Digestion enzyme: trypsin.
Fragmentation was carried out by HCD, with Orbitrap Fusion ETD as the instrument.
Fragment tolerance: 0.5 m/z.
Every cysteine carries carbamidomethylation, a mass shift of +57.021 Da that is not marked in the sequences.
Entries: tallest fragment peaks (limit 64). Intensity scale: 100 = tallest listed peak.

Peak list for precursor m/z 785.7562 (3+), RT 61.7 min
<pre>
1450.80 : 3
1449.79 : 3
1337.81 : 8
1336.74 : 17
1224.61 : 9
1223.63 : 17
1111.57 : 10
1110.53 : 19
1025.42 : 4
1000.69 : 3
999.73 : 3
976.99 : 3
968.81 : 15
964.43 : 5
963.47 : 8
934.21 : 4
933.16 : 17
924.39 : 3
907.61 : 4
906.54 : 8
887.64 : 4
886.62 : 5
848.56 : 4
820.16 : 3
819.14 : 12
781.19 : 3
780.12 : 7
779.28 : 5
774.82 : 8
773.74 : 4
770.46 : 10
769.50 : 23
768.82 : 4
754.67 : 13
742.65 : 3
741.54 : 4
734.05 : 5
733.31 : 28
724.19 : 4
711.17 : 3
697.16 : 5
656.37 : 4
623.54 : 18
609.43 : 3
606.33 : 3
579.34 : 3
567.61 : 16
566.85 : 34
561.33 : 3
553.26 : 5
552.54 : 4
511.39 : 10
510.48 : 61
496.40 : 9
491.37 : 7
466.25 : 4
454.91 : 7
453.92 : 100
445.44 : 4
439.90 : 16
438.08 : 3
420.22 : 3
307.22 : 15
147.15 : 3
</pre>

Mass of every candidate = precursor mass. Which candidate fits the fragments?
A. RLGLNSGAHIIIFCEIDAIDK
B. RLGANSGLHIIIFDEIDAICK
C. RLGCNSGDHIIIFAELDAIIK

The answer is B.

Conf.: firm
Peak identities:
m/z 453.92: b9^2
m/z 510.48: b10^2
m/z 566.85: b11^2
m/z 769.50: b8
m/z 1110.53: y9
m/z 623.54: b12^2
m/z 933.16: b17^2
m/z 1223.63: y10
m/z 1336.74: y11
m/z 307.22: y2
m/z 968.81: b18^2
m/z 754.67: b14^2
m/z 819.14: b15^2
m/z 1111.57: y9 M+1
m/z 770.46: b8 M+1
m/z 1224.61: y10 M+1
m/z 1337.81: y11 M+1
m/z 906.54: b9
m/z 963.47: y8
m/z 491.37: y4
m/z 697.16: b13^2
m/z 964.43: y8 M+1
m/z 656.37: b7
m/z 848.56: y7
m/z 907.61: b9 M+1
m/z 420.22: y3
m/z 1449.79: y12
m/z 147.15: y1
m/z 1450.80: y12 M+1
m/z 606.33: y5